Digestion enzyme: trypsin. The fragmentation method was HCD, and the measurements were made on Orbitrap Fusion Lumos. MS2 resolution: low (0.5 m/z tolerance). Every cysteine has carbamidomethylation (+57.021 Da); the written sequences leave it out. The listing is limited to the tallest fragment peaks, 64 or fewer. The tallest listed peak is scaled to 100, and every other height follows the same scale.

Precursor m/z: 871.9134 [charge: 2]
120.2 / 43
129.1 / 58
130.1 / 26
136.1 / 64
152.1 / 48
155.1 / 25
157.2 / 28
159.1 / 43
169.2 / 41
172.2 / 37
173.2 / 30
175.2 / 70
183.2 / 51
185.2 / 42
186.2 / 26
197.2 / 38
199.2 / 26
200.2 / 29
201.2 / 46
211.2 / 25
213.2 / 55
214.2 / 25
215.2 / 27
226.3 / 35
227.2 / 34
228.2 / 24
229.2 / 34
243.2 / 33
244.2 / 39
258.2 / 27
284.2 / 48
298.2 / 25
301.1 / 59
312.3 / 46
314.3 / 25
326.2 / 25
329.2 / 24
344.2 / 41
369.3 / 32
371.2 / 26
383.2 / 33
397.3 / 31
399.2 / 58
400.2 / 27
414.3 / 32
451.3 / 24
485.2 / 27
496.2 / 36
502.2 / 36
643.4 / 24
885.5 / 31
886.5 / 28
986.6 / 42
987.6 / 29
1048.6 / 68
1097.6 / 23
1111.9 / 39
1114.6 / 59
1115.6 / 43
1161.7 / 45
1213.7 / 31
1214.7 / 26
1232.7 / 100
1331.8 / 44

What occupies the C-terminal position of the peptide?
Residue: arginine (R).

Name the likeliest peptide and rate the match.
MPDWVQTGFTEYLR (99%)

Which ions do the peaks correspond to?
120.2 [F immonium], 136.1 [Y immonium], 157.2 [y1-H2O], 159.1 [W immonium], 175.2 [y1], 201.2 [a2], 211.2 [b2-H2O], 229.2 [b2], 326.2 [b3-H2O], 344.2 [b3], 451.3 [y3], 885.5 [y7], 986.6 [y8], 987.6 [y8 isotope], 1097.6 [y9-NH3], 1114.6 [y9], 1115.6 [y9 isotope], 1213.7 [y10], 1214.7 [y10 isotope]